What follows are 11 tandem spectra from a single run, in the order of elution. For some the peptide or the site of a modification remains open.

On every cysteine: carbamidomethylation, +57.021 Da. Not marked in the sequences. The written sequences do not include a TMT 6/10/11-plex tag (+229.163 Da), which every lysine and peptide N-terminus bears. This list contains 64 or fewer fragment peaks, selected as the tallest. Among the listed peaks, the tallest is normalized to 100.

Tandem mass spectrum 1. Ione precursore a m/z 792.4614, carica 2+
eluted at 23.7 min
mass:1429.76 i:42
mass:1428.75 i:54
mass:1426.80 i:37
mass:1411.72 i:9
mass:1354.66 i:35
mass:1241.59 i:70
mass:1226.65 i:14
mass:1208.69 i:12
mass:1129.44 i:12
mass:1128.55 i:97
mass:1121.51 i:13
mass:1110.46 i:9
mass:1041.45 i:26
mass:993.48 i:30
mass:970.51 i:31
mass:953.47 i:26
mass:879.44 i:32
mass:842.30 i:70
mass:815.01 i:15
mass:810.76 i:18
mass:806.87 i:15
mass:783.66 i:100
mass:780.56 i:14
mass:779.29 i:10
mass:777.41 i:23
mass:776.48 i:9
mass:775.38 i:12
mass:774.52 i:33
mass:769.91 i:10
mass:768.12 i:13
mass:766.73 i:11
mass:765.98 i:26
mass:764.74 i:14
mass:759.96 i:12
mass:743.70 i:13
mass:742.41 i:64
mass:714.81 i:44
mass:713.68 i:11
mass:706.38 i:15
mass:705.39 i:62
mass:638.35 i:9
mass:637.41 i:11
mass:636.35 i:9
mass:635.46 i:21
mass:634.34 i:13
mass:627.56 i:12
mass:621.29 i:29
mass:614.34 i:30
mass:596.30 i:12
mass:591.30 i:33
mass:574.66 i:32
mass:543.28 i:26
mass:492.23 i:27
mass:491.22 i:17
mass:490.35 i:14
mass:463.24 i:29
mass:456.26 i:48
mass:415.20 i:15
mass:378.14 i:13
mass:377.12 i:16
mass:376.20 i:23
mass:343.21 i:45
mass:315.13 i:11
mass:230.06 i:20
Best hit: LISAQHNQSK 90%
Ions assigned: 315.13 -> a1, 343.21 -> b1, 376.20 -> y1, 456.26 -> b2, 463.24 -> y2, 543.28 -> b3, 591.30 -> y3, 596.30 -> b4-H2O, 614.34 -> b4, 621.29 -> y9++, 705.39 -> y4, 706.38 -> y4 13C, 742.41 -> b5, 783.66 -> precursor-H2O++, 842.30 -> y5, 879.44 -> b6, 953.47 -> y6-NH3, 970.51 -> y6, 993.48 -> b7, 1041.45 -> y7, 1121.51 -> b8, 1128.55 -> y8, 1129.44 -> y8 13C, 1208.69 -> b9, 1241.59 -> y9

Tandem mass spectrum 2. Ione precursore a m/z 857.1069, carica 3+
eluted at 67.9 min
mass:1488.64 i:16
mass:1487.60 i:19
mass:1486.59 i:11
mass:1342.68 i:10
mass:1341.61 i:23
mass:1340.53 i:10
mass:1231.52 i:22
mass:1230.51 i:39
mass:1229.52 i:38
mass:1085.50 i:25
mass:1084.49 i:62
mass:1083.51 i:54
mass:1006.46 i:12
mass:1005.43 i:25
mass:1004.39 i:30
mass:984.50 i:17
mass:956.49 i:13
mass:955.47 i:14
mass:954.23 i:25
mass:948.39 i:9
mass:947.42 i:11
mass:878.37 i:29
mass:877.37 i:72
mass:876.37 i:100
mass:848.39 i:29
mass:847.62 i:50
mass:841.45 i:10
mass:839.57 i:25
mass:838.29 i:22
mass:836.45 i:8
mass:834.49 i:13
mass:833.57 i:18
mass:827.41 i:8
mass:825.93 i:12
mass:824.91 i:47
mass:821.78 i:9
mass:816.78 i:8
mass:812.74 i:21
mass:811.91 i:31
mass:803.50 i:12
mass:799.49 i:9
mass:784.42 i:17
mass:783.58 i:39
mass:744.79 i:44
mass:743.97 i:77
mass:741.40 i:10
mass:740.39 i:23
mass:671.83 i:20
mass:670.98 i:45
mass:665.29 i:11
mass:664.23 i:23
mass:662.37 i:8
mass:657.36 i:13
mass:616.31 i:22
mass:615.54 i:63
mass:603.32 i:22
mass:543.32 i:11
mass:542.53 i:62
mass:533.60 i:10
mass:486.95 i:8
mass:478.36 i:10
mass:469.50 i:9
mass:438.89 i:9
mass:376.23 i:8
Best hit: FLIHSQQPCPQGAPDCQK 99%
Ions assigned: 376.23 -> y1, 438.89 -> y5++, 478.36 -> b6++, 542.53 -> b7++, 603.32 -> b3, 615.54 -> y9++, 664.23 -> y3, 665.29 -> y3 13C, 670.98 -> b9++, 740.39 -> b4, 741.40 -> b4 13C, 743.97 -> y11++, 783.58 -> b11++, 811.91 -> b12++, 827.41 -> b5, 847.62 -> b13++, 876.37 -> y5, 877.37 -> y5 13C, 947.42 -> y6, 1004.39 -> y7, 1083.51 -> b7, 1229.52 -> y9, 1340.53 -> b9, 1486.59 -> y11

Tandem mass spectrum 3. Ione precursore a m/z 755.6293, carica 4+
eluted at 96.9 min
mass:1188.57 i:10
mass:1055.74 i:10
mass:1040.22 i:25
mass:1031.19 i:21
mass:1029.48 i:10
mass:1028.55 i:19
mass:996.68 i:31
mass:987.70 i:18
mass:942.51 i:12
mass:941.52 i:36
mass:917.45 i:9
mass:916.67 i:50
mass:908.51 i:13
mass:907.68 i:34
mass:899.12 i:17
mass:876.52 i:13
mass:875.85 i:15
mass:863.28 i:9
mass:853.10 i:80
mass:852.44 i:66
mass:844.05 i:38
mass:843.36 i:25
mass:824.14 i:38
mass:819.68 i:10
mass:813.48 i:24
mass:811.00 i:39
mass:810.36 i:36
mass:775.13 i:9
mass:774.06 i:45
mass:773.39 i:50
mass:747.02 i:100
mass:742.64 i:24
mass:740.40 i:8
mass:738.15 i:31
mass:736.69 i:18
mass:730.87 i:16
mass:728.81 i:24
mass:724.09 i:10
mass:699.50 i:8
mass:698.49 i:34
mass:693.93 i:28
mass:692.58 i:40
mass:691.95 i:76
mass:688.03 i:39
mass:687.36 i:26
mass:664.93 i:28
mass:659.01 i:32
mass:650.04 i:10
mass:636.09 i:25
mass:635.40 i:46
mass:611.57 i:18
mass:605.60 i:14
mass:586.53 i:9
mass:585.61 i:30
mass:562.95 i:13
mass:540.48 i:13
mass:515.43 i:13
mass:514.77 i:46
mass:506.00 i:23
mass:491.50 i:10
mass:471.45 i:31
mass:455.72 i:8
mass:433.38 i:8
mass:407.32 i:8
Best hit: IQNLDQSCQGTYICQAHGPWGK 99%
Ions assigned: 433.38 -> y2, 471.45 -> b2, 491.50 -> y7++, 611.57 -> y14+++, 635.40 -> y9++, 664.93 -> y15+++, 691.95 -> y10++, 693.93 -> y16+++, 698.49 -> b4, 699.50 -> b4 13C, 736.69 -> y17+++, 738.15 -> b11++, 773.39 -> y5 or y11++, 813.48 -> b5, 819.68 -> b12++, 824.14 -> y12++, 852.44 -> y13++, 875.85 -> b13++, 916.67 -> y14++, 941.52 -> b6, 942.51 -> b6 13C, 996.68 -> y15++, 1028.55 -> b7, 1029.48 -> b7 13C, 1040.22 -> y16++, 1055.74 -> b16++, 1188.57 -> b8

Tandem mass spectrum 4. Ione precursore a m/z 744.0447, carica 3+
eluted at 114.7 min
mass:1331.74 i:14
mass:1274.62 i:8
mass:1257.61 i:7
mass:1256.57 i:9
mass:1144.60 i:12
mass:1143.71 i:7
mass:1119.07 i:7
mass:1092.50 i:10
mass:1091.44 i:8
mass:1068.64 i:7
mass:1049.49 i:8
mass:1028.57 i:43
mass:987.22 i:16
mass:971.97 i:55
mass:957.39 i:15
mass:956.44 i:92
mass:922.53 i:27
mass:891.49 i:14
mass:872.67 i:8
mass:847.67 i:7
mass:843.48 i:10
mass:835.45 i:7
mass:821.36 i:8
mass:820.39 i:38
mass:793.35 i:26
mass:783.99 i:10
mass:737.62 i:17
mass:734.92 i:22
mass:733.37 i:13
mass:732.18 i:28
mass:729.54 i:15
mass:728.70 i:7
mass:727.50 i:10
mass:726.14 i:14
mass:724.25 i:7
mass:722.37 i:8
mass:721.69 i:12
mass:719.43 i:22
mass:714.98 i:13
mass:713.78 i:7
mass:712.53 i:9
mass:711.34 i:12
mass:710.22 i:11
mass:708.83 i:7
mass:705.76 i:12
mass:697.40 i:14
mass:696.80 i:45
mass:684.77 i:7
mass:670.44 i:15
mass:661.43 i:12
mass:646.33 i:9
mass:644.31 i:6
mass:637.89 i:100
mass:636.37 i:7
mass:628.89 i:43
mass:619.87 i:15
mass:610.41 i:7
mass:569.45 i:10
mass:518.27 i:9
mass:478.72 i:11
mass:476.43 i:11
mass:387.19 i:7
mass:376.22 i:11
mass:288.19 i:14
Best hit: TPSFMYPQGTASSQMVLR 99%
Ions assigned: 288.19 -> y2, 387.19 -> y3, 478.72 -> b6++, 518.27 -> y4, 619.87 -> b9++, 628.89 -> y12-H2O++, 637.89 -> y12++, 644.31 -> b4-H2O, 646.33 -> y5, 661.43 -> b10-H2O++, 670.44 -> b10++, 696.80 -> b11-H2O++, 705.76 -> b11++, 719.43 -> y13++, 733.37 -> y6, 783.99 -> b13-H2O++, 793.35 -> b5, 820.39 -> y7, 821.36 -> y7 13C, 891.49 -> y8, 922.53 -> b15++, 956.44 -> b6, 957.39 -> b6 13C, 971.97 -> b16++, 1028.57 -> b17++, 1049.49 -> y10, 1256.57 -> y12-H2O, 1274.62 -> y12

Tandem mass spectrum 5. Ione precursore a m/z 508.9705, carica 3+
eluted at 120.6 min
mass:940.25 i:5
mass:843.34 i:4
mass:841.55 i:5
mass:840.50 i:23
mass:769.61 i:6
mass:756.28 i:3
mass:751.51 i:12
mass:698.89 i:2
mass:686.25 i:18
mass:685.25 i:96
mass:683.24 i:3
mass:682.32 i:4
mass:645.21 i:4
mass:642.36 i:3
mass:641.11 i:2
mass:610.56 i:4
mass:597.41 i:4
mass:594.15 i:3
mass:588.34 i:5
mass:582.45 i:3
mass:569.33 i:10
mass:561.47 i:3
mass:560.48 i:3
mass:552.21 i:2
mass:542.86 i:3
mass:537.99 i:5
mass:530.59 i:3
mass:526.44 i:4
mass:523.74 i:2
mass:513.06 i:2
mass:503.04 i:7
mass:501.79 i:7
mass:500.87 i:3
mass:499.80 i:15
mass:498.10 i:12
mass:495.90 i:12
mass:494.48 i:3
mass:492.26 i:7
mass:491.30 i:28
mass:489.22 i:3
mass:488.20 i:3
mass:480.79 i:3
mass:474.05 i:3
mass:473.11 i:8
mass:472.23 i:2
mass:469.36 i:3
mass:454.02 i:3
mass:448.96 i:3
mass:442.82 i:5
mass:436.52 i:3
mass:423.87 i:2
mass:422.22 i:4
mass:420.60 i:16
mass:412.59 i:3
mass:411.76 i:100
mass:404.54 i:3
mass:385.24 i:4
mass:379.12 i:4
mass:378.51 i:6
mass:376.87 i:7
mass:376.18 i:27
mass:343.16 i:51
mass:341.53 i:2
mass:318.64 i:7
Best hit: LLIISAPDPSNR 98%
Ions assigned: 343.16 -> b1 or y6++, 376.18 -> y3, 411.76 -> b6-H2O++, 420.60 -> b6++, 473.11 -> y4, 474.05 -> y4 13C, 569.33 -> b3, 685.25 -> y6, 686.25 -> y6 13C, 751.51 -> b5-H2O, 756.28 -> y7, 840.50 -> b6, 841.55 -> b6 13C, 843.34 -> y8

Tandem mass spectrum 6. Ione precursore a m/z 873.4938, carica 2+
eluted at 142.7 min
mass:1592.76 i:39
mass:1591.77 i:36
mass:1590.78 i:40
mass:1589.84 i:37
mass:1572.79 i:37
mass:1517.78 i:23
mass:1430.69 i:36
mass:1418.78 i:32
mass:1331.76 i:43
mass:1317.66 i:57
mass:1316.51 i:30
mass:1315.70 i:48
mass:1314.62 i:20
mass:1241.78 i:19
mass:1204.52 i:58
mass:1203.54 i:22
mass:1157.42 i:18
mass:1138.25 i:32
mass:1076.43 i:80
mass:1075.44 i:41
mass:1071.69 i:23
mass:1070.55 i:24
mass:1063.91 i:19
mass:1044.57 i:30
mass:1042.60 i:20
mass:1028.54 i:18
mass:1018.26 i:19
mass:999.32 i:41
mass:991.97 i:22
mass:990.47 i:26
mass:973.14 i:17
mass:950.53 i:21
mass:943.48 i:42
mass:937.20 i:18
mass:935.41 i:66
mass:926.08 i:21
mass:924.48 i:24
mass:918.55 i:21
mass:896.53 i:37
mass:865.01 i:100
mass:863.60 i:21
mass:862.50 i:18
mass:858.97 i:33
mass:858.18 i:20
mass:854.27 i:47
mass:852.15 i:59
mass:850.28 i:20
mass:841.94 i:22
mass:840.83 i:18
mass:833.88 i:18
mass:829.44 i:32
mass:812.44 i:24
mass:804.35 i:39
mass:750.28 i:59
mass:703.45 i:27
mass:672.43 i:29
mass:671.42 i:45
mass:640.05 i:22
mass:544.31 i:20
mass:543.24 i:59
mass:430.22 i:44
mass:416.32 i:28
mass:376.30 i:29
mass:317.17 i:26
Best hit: SLLQGTIQMIQER 99%
Ions assigned: 317.17 -> b1, 430.22 -> b2, 543.24 -> b3, 544.31 -> b3 13C, 671.42 -> b4, 804.35 -> y6, 812.44 -> b6-NH3, 829.44 -> b6, 924.48 -> b7-H2O, 1018.26 -> y8, 1042.60 -> a8, 1070.55 -> b8, 1075.44 -> y9, 1203.54 -> y10, 1314.62 -> b10

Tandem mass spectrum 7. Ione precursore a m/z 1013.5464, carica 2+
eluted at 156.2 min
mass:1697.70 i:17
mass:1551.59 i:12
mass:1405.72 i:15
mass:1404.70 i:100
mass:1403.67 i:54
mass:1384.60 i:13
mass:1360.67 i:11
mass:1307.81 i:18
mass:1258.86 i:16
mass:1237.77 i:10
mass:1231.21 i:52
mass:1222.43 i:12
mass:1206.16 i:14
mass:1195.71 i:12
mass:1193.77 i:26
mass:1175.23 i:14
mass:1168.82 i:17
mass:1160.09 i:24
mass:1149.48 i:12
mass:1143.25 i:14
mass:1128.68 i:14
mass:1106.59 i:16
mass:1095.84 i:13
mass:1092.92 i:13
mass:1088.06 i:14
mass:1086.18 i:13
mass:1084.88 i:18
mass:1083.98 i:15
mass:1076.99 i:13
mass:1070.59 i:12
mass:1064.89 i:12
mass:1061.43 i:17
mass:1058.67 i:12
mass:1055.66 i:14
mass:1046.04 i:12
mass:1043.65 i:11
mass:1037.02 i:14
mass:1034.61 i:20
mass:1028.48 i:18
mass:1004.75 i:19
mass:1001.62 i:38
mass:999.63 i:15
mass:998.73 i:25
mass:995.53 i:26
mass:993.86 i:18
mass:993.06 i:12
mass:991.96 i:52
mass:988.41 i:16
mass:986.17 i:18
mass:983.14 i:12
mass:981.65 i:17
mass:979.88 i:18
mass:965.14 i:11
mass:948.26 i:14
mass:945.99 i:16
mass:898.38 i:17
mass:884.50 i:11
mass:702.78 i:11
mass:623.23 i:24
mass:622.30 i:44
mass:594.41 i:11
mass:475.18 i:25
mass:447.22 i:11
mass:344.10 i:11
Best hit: VALEQQYWLYQLSR 60%; something unlisted 40%
Ions assigned: 898.38 -> b6, 1004.75 -> precursor-H2O++, 1061.43 -> b7, 1128.68 -> y8, 1360.67 -> b9, 1384.60 -> y10, 1697.70 -> y13

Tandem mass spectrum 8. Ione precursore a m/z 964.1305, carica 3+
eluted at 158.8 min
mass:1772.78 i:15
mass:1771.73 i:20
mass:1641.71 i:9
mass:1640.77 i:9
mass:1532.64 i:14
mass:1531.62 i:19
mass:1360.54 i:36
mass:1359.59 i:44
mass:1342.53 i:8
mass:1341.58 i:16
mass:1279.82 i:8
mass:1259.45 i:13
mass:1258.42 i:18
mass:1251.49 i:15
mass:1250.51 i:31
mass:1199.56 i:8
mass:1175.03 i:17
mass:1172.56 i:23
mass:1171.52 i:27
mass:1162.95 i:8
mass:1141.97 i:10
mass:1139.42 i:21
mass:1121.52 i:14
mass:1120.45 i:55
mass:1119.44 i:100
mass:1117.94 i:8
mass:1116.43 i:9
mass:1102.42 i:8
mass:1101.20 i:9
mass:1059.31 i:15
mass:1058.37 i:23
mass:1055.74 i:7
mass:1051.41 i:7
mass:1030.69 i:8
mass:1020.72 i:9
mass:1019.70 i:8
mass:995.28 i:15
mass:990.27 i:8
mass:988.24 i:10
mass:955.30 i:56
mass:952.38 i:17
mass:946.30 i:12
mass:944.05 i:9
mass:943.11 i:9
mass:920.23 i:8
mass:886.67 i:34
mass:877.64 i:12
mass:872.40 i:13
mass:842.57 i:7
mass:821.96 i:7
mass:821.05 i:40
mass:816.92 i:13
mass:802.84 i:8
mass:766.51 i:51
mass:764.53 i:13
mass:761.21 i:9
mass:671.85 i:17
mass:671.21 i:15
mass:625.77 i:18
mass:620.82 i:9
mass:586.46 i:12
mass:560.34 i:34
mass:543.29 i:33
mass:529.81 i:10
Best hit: NDYSYWLSTPALMPM(ox)NM(ox)APITGR 90%
Ions assigned: 529.81 -> b6++, 543.29 -> y5, 560.34 -> y10++, 625.77 -> y11++, 761.21 -> y7, 764.53 -> b11++, 766.51 -> y14++, 816.92 -> y15++, 821.05 -> b12++, 872.40 -> b5, 886.67 -> b13++, 1058.37 -> b6, 1059.31 -> b6 13C, 1119.44 -> y10, 1120.45 -> y10 13C, 1139.42 -> b17++, 1171.52 -> b7, 1172.56 -> b7 13C, 1175.03 -> b18++, 1250.51 -> y11, 1251.49 -> y11 13C, 1258.42 -> b8, 1259.45 -> b8 13C, 1279.82 -> b20++, 1341.58 -> b9-H2O, 1359.59 -> b9, 1360.54 -> b9 13C, 1531.62 -> y14, 1532.64 -> y14 13C, 1640.77 -> b12, 1641.71 -> b12 13C, 1771.73 -> b13, 1772.78 -> b13 13C

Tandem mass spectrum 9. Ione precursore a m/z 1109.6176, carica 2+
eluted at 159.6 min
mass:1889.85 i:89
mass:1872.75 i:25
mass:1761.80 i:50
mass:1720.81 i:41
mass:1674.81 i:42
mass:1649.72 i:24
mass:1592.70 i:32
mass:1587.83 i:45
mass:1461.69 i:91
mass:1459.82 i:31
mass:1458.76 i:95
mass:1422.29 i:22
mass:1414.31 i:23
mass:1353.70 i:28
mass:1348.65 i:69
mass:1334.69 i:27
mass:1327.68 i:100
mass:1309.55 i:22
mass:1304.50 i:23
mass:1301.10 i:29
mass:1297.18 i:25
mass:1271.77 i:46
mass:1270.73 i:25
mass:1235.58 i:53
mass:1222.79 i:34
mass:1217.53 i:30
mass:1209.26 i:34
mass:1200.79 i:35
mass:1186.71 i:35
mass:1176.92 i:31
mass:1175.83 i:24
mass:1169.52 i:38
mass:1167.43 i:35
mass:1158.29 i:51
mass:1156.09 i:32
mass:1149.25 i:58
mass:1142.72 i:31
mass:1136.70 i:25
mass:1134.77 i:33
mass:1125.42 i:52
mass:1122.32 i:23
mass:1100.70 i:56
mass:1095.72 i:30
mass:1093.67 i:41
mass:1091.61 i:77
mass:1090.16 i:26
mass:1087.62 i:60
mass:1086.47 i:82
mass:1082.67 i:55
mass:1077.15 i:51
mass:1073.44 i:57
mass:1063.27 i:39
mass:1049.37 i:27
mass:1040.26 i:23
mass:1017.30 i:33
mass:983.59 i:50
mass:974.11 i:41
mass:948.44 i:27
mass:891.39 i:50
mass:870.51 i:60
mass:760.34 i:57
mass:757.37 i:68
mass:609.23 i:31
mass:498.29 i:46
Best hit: VQSSEMGTSVLIMQPILR 90%
Ions assigned: 498.29 -> y4, 757.37 -> y6, 760.34 -> b5, 870.51 -> y7, 891.39 -> b6, 948.44 -> b7, 983.59 -> y8, 1049.37 -> b8, 1082.67 -> y9, 1100.70 -> precursor-H2O++, 1169.52 -> y10, 1217.53 -> b10-H2O, 1235.58 -> b10, 1270.73 -> y11, 1327.68 -> y12, 1348.65 -> b11, 1458.76 -> y13, 1459.82 -> y13 13C, 1461.69 -> b12, 1587.83 -> y14, 1592.70 -> b13, 1674.81 -> y15, 1720.81 -> b14, 1761.80 -> y16, 1889.85 -> y17

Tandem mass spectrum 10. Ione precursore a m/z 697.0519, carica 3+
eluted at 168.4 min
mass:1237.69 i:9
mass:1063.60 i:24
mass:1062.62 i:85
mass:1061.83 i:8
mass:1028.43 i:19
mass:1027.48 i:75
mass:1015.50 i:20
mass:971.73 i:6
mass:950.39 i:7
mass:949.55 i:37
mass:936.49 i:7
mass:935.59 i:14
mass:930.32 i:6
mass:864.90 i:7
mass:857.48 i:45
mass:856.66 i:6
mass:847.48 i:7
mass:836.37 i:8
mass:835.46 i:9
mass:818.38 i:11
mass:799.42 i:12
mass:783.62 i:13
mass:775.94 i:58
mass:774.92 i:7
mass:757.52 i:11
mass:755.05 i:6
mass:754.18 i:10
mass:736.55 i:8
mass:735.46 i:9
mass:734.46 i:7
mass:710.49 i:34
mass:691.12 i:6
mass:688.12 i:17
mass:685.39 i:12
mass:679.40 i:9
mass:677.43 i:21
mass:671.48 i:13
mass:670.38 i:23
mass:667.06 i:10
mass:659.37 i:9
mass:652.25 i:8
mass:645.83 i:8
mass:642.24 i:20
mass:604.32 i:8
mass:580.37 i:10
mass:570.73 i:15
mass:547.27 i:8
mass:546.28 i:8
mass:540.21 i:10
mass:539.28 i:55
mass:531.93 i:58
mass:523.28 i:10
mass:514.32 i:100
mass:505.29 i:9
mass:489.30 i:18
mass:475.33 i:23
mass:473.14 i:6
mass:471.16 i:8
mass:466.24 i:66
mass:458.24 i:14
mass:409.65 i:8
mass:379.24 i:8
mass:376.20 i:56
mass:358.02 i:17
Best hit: YQTITILPMEMYK 99%
Ions assigned: 376.20 -> y1, 475.33 -> b6++, 505.29 -> y6-H2O++, 514.32 -> y6++, 531.93 -> b7++, 539.28 -> y2, 540.21 -> y2 13C, 570.73 -> y7++, 580.37 -> b8++, 604.32 -> b3-H2O, 645.83 -> b9++, 652.25 -> y3-H2O, 670.38 -> y3, 671.48 -> y3 13C, 691.12 -> precursor-H2O+++, 710.49 -> b10++, 734.46 -> y10++, 735.46 -> b4, 775.94 -> b11++, 799.42 -> y4, 818.38 -> b5-H2O, 857.48 -> b12++, 930.32 -> y5, 949.55 -> b6, 950.39 -> b6 13C, 1027.48 -> y6, 1028.43 -> y6 13C, 1062.62 -> b7, 1063.60 -> b7 13C

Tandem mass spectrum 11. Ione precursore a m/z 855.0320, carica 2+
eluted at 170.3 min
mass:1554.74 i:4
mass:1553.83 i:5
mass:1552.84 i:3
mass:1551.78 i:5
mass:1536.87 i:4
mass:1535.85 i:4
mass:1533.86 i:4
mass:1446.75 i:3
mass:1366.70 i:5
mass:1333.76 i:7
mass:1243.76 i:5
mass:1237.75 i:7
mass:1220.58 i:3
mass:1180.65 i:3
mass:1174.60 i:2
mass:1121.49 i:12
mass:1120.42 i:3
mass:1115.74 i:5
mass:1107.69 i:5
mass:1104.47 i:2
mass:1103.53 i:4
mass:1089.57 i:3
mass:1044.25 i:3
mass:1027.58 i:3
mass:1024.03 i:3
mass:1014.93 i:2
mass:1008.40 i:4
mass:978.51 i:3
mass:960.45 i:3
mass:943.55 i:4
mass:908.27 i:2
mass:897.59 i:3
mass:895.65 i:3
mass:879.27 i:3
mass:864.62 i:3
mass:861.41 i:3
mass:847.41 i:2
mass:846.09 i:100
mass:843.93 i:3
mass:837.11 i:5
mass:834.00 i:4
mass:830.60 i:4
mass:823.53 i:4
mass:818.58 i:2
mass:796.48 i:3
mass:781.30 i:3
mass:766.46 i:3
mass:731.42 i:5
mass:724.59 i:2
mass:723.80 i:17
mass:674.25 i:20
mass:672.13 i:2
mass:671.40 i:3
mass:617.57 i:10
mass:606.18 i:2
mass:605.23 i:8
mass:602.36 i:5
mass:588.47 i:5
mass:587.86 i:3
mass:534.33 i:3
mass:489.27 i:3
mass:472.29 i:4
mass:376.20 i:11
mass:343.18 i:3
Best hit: LEPIVNLLPDK 99%
Ions assigned: 343.18 -> b1, 376.20 -> y1, 472.29 -> b2, 781.30 -> b5, 796.48 -> y5-H2O, 846.09 -> precursor-H2O++, 1027.58 -> y7, 1121.49 -> b8, 1237.75 -> y9, 1333.76 -> b10, 1366.70 -> y10

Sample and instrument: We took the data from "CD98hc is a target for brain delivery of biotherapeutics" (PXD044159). Species sampled: Homo sapiens. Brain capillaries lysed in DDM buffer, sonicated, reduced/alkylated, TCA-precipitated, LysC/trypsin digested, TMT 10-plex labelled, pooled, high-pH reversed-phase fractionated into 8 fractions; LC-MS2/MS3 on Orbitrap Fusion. Peptides were generated by digestion with trypsin. Instrument = Orbitrap Fusion; fragmentation = CID. Fragment m/z values are accurate only to about 0.5.